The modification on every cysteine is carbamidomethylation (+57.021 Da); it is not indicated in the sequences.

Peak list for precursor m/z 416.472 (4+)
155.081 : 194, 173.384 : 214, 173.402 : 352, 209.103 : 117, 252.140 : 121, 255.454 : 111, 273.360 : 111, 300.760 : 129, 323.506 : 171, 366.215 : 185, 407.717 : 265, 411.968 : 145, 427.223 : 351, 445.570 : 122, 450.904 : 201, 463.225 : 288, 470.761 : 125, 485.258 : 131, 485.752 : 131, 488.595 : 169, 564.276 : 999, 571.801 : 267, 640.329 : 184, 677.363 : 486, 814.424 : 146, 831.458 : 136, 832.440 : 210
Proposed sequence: QALAHSGLAHITNSSR
Confidence: secure, 99%
Formula: C69H115N25O23 | Intensity explained: 73% | Measured neutral mass: 1661.859 Da | Order not fixed by the main ion series: Q1-A2, S6-A9, N13-R16
Assigned peaks: y5 564.276, y6 677.363, y12+++ 427.223, y4 463.225, y11++ 571.801, y7++ 407.717, b9-NH3 832.440, y13+++ 450.904, b4-H2O 366.215, y12++ 640.329, y14+++ 488.595, y7 814.424, parent-H2O++++ 411.968, b9-H2O 831.458, b10-NH3++ 485.258, b5-H2O++ 252.140, internal-AH 209.103

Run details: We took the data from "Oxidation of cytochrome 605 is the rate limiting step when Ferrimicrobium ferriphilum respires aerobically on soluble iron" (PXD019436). The specimen is from Ferrimicrobium acidiphilum DSM 19497. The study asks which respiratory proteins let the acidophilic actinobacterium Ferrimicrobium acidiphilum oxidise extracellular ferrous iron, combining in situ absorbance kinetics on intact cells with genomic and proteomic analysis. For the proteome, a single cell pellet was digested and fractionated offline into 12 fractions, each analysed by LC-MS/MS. Proteolysis was carried out with trypsin. Acquired on Orbitrap Fusion with HCD.